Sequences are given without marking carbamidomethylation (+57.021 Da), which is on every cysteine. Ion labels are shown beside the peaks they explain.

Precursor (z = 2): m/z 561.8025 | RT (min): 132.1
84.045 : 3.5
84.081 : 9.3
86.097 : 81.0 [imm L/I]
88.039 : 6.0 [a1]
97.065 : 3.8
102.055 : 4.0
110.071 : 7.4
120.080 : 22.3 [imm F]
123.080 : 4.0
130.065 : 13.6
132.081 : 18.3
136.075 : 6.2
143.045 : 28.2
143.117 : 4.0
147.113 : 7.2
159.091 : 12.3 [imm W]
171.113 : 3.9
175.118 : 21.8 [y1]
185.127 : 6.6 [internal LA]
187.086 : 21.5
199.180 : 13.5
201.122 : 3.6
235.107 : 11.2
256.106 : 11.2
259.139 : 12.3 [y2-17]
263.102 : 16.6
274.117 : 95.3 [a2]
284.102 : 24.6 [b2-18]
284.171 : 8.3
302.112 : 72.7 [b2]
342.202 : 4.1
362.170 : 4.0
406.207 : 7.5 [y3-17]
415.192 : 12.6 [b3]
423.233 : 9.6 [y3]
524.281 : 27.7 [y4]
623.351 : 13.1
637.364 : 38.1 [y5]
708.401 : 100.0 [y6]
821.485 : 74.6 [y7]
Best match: DWLALTFTR [99%]
Modifications: none | Calculated mass: 1121.5869 Da | Error: +3.1 ppm | Intensity explained: 74% | Bond coverage: 6 of 8 | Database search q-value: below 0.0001 | Species: Mytilus edulis | Order not fixed by the main ion series: D1-W2, F7-T8

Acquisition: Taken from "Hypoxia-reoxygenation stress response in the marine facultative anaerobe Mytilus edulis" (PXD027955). The sample originates from Mytilus edulis. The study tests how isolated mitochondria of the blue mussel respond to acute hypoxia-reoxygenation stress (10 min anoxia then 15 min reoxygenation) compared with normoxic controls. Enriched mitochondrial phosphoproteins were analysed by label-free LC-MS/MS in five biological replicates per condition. Experimental condition: material: digestive gland mitochondria; extract: phosphoprotein enrichment; treatment: normoxic control. Proteins were digested with trypsin. Which instrument? Q Exactive.